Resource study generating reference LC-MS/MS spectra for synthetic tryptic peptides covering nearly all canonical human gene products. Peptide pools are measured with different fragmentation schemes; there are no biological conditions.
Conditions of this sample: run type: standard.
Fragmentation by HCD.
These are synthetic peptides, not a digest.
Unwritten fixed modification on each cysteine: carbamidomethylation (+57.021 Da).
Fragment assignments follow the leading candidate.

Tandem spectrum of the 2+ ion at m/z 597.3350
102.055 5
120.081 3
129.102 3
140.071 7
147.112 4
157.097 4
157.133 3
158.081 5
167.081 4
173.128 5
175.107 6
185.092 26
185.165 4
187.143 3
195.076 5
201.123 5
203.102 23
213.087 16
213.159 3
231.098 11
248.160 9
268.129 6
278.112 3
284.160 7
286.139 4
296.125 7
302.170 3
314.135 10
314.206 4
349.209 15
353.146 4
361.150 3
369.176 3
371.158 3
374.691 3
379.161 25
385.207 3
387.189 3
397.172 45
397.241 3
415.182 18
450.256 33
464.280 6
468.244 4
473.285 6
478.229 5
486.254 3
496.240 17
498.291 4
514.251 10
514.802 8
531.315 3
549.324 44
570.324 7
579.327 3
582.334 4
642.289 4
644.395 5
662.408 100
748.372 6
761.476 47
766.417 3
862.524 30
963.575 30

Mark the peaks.
147.112: y1 +K, 248.160: y2 +T, 349.209: y3 +T, 450.256: y4 +T, 549.324: y5 +V, 662.408: y6 +I, 761.476: y7 +V, 862.524: y8 +T, 963.575: y9 +T, 231.098: b2 +ET, 129.102: y1-H2O, 531.315: y5-H2O, 644.395: y6-H2O, 473.285: y9-H2O 2+, 213.087: b2-H2O, 314.135: b3-H2O, 415.182: b4-H2O, 514.251: b5-H2O, 102.055: a1, 203.102: a2, 173.128: internal-TV-CO, 185.165: internal-VI-CO, 201.123: internal-TV, 213.159: internal-VI, 284.160: internal-TTV-H2O, 302.170: internal-TTV, 314.206: internal-TVI

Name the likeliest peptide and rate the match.
ETTTVIVTTTK (99%)

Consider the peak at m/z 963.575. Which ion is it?
m/z 963.575 is labelled y9, which refers to the last 9 residues (TTVIVTTTK), charge 1+.